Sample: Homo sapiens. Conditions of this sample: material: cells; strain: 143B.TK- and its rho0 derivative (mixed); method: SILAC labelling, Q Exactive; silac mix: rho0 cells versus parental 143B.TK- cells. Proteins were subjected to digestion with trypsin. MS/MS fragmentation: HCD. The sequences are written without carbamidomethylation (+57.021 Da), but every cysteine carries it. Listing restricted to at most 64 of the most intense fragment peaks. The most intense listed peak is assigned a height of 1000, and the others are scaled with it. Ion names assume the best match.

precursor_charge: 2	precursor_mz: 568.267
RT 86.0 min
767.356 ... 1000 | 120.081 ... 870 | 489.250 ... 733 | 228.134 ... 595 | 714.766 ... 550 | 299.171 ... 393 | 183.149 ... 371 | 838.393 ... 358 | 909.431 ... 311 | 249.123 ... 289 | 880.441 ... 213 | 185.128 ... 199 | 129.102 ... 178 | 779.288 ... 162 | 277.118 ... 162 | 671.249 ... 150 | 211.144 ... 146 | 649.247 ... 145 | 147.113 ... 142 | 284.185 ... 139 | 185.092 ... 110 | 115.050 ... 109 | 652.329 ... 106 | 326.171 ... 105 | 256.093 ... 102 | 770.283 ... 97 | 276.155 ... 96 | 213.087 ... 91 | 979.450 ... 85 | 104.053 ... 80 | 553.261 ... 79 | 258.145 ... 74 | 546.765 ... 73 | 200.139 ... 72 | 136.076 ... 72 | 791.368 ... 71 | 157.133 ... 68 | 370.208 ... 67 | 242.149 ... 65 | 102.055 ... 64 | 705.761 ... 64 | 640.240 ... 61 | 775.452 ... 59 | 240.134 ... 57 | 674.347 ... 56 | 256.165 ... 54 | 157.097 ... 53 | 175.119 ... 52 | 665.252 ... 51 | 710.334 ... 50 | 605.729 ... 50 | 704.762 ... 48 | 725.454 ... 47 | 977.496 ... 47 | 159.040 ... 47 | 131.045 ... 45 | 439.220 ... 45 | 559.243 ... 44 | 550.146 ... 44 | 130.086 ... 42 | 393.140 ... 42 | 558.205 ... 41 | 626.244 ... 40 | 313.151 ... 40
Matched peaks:
- 147.113: y1 +K
- 276.155: y2 +E
- 439.220: y3 +Y
- 553.261: y4 +N
- 652.329: y5 +V
- 767.356: y6 +D
- 880.441: y7 +I
- 977.496: y8 +P
- 489.250: y8++
- 159.040: b1 +(carb)-D
- 256.093: b2 +P
- 129.102: y1-H2O
- 130.086: y1-NH3
- 258.145: y2-H2O
- 131.045: a1
- 326.171: PID internal
- 102.055: E immonium
- 136.076: Y immonium
Putative IDs:
1. (carb)-DPIDVNYEK | very high, 99%
PTMs: carbamylation on the N-terminus
Monoisotopic mass: 1134.5193 Da
Explained intensity: 32%
Bonds covered: 8 of 8
Protein: Poly [ADP-ribose] polymerase 1 (PARP1, P09874)
Precursor neutral mass: 1134.519 Da
Order not shown by the fragments: none